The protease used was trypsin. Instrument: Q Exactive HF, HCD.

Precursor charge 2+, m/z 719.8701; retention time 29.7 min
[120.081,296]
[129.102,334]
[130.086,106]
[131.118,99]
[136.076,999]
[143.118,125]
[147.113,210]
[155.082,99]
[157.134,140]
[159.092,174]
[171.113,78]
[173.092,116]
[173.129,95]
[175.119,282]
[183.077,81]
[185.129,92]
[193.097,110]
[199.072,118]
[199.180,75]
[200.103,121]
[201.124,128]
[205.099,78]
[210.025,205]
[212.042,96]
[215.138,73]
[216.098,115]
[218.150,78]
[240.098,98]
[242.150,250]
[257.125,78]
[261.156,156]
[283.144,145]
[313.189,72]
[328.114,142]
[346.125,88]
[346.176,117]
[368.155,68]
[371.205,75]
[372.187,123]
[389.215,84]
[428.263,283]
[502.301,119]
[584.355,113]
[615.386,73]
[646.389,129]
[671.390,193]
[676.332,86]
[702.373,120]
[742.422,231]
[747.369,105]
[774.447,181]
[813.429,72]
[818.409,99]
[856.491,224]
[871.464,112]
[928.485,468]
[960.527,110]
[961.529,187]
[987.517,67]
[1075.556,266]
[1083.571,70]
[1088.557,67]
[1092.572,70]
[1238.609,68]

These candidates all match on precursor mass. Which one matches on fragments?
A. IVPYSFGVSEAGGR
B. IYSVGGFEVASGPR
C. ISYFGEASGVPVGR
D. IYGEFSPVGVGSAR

C

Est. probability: 99%
Fragment ions: 120.081 is F immonium | 136.076 is Y immonium | 173.129 is a2 | 175.119 is y1 | 201.124 is b2 | 216.098 is internal ASG | 346.176 is b3-18 | 428.263 is y4 | 584.355 is y6 | 671.390 is y7 | 742.422 is y8 | 871.464 is y9 | 928.485 is y10 | 1075.556 is y11 | 1238.609 is y12
Apparently also in the isolation window: ESEMWQTAVTVR/2 at m/z 718.85, with 346.125 is b3 | 646.389 is y6 | 774.447 is y7 | 960.527 is y8